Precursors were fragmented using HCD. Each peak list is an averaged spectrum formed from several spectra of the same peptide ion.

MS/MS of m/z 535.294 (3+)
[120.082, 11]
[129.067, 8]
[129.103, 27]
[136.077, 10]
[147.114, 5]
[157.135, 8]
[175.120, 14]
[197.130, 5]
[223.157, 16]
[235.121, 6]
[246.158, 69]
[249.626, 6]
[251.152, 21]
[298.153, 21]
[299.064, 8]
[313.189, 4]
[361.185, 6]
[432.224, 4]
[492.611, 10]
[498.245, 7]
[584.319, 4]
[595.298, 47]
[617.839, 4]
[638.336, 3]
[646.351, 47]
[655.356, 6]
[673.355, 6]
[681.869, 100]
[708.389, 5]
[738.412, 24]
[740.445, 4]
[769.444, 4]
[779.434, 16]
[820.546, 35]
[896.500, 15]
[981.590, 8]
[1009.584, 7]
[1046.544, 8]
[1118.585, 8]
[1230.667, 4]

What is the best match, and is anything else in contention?
GAIAGLREQIPHDAR
Confidence: 99%

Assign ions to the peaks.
[(129.067, "b2"), (175.120, "y1"), (235.121, "internal-PH"), (246.158, "y2"), (249.626, "y4++"), (298.153, "y5++"), (313.189, "b4"), (361.185, "y3"), (492.611, "y13+++"), (498.245, "y4"), (595.298, "y5"), (617.839, "y10++"), (646.351, "y11++"), (673.355, "y12-NH3++"), (681.869, "y12++"), (708.389, "y6"), (738.412, "y13++"), (896.500, "b9"), (981.590, "a10"), (1009.584, "b10")]